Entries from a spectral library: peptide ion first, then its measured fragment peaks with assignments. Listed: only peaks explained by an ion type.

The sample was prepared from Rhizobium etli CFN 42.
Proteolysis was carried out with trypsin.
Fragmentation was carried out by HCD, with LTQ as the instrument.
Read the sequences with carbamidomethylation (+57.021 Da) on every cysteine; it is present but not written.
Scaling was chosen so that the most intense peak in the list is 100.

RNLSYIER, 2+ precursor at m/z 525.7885
112.087  4 <immonium R-NH3>
136.076  7 <immonium Y>
157.109  12 <y1-H2O>
158.093  11 <y1-NH3>
175.119  77 <y1>
287.135  10 <y2-NH3>
384.236  3 <b3>
516.787  12 <prec-H2O²⁺>
517.276  100 <prec-NH3²⁺>
580.311  4 <y4>
606.337  5 <a5>
634.332  18 <b5>
667.342  6 <y5>
719.422  13 <a6>
747.416  21 <b6>
780.426  7 <y6>
848.465  12 <a7>
859.430  7 <b7-NH3>
876.460  42 <b7>
894.471  29 <y7>
Confidence: very high, 99%